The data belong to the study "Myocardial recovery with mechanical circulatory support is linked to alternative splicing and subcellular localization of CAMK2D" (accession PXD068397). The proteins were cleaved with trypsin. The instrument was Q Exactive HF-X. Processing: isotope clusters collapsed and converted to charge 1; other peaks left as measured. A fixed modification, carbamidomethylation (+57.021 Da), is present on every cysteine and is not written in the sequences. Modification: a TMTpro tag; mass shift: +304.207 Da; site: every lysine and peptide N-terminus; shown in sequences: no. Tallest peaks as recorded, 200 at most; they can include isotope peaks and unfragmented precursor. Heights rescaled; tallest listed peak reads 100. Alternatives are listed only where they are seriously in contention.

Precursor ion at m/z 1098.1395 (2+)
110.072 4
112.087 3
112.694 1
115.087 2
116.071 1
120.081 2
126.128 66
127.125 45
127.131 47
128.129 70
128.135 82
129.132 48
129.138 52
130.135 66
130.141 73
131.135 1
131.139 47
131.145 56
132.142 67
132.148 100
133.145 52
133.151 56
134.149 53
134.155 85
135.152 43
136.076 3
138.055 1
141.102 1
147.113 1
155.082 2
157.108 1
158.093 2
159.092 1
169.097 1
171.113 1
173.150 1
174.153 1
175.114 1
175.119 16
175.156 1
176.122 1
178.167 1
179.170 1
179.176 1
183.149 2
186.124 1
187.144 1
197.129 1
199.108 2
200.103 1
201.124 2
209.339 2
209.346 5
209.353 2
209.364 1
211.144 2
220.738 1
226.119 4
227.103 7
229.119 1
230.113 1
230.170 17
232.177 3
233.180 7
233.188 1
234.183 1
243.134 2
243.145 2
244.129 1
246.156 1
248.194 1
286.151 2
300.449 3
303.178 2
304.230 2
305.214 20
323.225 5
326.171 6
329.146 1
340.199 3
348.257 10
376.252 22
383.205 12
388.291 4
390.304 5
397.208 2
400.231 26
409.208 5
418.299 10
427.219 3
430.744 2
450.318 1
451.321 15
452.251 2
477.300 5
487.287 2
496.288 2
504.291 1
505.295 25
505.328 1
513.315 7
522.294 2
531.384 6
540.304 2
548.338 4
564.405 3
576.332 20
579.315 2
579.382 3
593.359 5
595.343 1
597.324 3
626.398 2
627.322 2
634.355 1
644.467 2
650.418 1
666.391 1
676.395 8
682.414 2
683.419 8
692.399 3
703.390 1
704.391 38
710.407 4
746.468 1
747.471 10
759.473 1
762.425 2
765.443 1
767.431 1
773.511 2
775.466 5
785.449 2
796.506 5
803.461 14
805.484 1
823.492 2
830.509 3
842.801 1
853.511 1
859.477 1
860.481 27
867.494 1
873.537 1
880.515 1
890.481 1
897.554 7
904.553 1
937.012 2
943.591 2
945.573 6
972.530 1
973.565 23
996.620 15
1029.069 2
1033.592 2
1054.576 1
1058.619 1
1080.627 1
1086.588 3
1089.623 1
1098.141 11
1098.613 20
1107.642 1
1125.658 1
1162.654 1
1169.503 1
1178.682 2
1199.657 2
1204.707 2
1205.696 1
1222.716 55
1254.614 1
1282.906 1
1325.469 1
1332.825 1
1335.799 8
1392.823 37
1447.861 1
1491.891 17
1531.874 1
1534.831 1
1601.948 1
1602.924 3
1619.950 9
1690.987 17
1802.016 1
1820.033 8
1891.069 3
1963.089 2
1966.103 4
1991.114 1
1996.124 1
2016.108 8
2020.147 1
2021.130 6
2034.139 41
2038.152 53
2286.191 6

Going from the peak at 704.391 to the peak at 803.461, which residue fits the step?
Observed difference: 99.070. Matching residue: valine (V). Residue mass: 99.068.

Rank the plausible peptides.
  AEAQVGLPEVTLGLLPGAR, probability 99%

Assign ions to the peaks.
112.087  imm R-NH3
126.128  tag reporter
127.125  tag reporter
127.131  tag reporter
128.129  tag reporter
128.135  tag reporter
129.132  tag reporter
129.138  tag reporter
130.135  tag reporter
130.141  tag reporter
131.135  tag reporter
131.139  tag reporter
131.145  tag reporter
132.142  tag reporter
132.148  tag reporter
133.145  tag reporter
133.151  tag reporter
134.149  tag reporter
134.155  tag reporter
135.152  tag reporter
155.082  internal PG
157.108  y1-H2O
158.093  y1-NH3
171.113  internal GL
175.119  y1
176.122  y1 isotope
183.149  internal LP-CO
199.108  internal PE-CO
200.103  internal AQ
201.124  internal VT
211.144  internal LP
226.119  internal PGA
227.103  internal PE
229.119  internal EV
246.156  y2
286.151  y3-NH3
303.178  y3
305.214  intact tag
326.171  internal PEV
329.146  internal EAQ
348.257  a1
376.252  b1
383.205  y4-NH3
397.208  internal GLPE
400.231  y4
427.219  internal PEVT
477.300  a2
487.287  b2-H2O
496.288  y5-NH3
505.295  b2
513.315  y5
540.304  internal PEVTL
548.338  a3
576.332  b3
597.324  internal PEVTLG
626.398  y6
666.391  y7-NH3
676.395  a4
683.419  y7
704.391  b4
775.466  a5
785.449  b5-H2O
796.506  y8
803.461  b5
860.481  b6
897.554  y9
945.573  a7
973.565  b7
996.620  y10
1089.623  prec-NH3²⁺
1098.141  prec²⁺
1125.658  y11
1199.657  b9
1204.707  y12-H2O
1205.696  y12-NH3
1222.716  y12
1335.799  y13
1392.823  y14
1491.891  y15
1601.948  y16-H2O
1602.924  y16-NH3
1619.950  y16
1690.987  y17
1802.016  y18-H2O
1820.033  y18

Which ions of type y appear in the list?
y1, y2, y3, y4, y5, y6, y7, y8, y9, y10, y11, y12, y13, y14, y15, y16, y17 and y18.

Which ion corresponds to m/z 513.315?
The peak at m/z 513.315 belongs to y5, i.e. the last 5 residues (LPGAR), charge 1+.